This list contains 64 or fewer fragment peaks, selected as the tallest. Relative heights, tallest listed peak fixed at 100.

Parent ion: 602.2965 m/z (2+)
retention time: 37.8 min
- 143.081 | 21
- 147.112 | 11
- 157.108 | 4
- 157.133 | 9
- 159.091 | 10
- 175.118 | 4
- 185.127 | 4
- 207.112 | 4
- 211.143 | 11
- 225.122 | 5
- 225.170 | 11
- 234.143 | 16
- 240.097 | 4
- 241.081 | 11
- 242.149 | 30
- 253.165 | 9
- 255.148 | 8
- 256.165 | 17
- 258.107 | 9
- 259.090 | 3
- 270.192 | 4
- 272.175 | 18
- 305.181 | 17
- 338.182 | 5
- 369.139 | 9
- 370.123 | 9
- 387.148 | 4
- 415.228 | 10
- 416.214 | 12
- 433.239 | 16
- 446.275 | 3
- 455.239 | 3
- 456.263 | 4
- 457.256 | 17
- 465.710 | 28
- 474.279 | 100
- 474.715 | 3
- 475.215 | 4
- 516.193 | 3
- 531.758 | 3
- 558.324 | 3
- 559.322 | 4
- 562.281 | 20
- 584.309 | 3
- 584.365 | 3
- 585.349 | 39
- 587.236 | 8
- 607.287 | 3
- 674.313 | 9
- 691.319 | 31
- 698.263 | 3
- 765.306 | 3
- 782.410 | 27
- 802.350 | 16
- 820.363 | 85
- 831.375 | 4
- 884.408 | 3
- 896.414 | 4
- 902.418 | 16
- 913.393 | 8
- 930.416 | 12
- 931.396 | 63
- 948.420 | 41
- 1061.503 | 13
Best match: AALQEEEQASK
Conf.: very strong
Modified residues: none | Elemental formula: C49H82N14O21 | Theoretical neutral mass: 1202.5779 Da | Precursor error: +0.5 ppm | Bond coverage: 9 of 10 | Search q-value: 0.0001 | Precursor neutral mass: 1202.578 Da | Stretches of unproven order: none
Fragment annotation:
143.081 → b2+
147.112 → y1+
157.133 → internal AL-CO
185.127 → internal AL
234.143 → y2+
240.097 → internal QE-H2O
241.081 → internal EE-H2O
242.149 → internal LQ
256.165 → b3+
258.107 → internal QE
259.090 → internal EE
305.181 → y3+
369.139 → internal QEE-H2O
387.148 → internal QEE
415.228 → y4-H2O+
416.214 → y4-NH3+
433.239 → y4+
465.710 → y8-H2O++
474.715 → y8++
475.215 → y8++ iso1
516.193 → internal QEEE
562.281 → y5+
691.319 → y6+
802.350 → y7-H2O+
820.363 → y7+
930.416 → y8-H2O+
931.396 → y8-NH3+
948.420 → y8+
1061.503 → y9+

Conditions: Sample source (organism): Rattus norvegicus. The sample: material: beta cell line (insulinoma cells); extract: anti-FLAG co-immunoprecipitate, on-bead tryptic digest. The enzyme used for digestion was trypsin. Instrument used: Q Exactive. Fragmentation used: HCD.